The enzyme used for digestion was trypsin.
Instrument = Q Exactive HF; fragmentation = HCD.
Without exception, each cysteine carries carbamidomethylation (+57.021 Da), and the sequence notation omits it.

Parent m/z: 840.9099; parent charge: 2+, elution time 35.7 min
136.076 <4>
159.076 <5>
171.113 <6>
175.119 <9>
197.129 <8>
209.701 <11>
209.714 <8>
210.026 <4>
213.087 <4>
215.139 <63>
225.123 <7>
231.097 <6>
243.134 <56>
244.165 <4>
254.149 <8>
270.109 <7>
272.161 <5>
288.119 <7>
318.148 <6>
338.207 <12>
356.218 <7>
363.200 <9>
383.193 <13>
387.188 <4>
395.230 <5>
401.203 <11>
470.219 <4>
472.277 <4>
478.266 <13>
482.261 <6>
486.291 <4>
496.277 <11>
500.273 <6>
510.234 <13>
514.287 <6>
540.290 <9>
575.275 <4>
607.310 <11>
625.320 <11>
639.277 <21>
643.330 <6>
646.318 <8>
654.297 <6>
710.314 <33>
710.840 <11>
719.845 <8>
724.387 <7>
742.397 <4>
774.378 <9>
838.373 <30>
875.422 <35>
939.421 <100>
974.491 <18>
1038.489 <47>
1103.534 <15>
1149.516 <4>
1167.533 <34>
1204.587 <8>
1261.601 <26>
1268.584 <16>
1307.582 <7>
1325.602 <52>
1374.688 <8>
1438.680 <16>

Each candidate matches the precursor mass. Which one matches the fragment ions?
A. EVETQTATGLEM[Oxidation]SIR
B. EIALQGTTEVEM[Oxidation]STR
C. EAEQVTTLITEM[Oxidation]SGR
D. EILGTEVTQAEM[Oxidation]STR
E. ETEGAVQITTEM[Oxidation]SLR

It is D, EILGTEVTQAEM[Oxidation]STR. Matching b and y ions: 1 for A, 7 for B, 1 for C, 19 for D and 2 for E.

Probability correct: 0.99
Peaks accounted for:
y8+	939.421
a2+	215.139
b2+	243.134
y12+	1325.602
y9+	1038.489
y8-CH4SO+	875.422
y10+	1167.533
y6+	710.314
y7+	838.373
y12-CH4SO+	1261.601
y5+	639.277
y9-CH4SO+	974.491
y11+	1268.584
y13+	1438.680
y10-CH4SO+	1103.534
y4+	510.234
b3-H2O+	338.207
b5-H2O+	496.277
internal LGTE	401.203
b6-H2O+	625.320
y13-H2O++	710.840
y3+	363.200
y7-CH4SO+	774.378
y1+	175.119
y11-CH4SO+	1204.587
y6-CH4SO+	646.318
y13++	719.845
y13-CH4SO+	1374.688
internal LGT-H2O	254.149
internal GTE	288.119
b2-H2O+	225.123
internal GTE-H2O	270.109
b7-H2O+	724.387
y12-H2O+	1307.582
b3+	356.218
internal TE	231.097
b6+	643.330
y12-H2O++	654.297
b5+	514.287
internal LG	171.113
internal LGT	272.161
b4-H2O+	395.230
internal GT	159.076
internal GTEV	387.188
y8++	470.219
y10-H2O+	1149.516
a5+	486.291
y5-CH4SO+	575.275
internal TE-H2O	213.087
b7+	742.397